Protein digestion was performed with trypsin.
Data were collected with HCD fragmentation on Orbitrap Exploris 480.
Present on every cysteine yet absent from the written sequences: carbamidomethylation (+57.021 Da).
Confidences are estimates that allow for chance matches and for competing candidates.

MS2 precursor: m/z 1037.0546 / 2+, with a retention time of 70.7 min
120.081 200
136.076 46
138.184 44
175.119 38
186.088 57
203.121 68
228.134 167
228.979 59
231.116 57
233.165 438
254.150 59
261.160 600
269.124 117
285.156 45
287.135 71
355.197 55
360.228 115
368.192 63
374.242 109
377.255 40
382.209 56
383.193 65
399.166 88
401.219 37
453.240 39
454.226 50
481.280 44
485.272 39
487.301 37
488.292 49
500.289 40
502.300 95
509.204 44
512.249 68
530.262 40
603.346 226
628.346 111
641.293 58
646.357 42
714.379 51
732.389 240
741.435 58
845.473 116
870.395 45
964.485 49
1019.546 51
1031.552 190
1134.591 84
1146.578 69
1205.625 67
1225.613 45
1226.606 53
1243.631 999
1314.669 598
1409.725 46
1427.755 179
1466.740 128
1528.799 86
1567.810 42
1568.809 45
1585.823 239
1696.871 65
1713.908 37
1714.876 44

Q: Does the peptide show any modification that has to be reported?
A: No reportable modification.

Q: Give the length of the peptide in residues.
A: Its length is 19 residues.

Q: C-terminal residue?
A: Lysine, K.

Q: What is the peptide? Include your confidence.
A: {"FLVQGTIAPDWIETQGGIK": "very high"}

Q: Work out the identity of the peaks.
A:
120.081 imm. F
186.088 int. QG
228.134 int. VQ
233.165 a2
261.160 b2
269.124 int. QGT-H2O
285.156 int. VQG
287.135 int. QGT
360.228 b3
374.242 y4
399.166 int. PDW
485.272 y5-NH3
488.292 b4
502.300 y5
512.249 int. PDWI
530.262 int. WIET
603.346 y6
628.346 b6-H2O
641.293 int. PDWIE
646.357 b6
714.379 y13 2+
732.389 y7
741.435 b7-H2O
845.473 y8
1031.552 y9
1146.578 y10
1225.613 y11-H2O
1226.606 y11-NH3
1243.631 y11
1314.669 y12
1427.755 y13
1528.799 y14
1567.810 y15-H2O
1568.809 y15-NH3
1585.823 y15
Likely co-fragmented peptide: MVYDVGGFAGIQAYDLAQR [z=2] - y1 175.119, b2 231.116, y4 487.301, b4 509.204, y8 964.485, y10 1134.591, y11 1205.625, y13 1409.725, y14 1466.740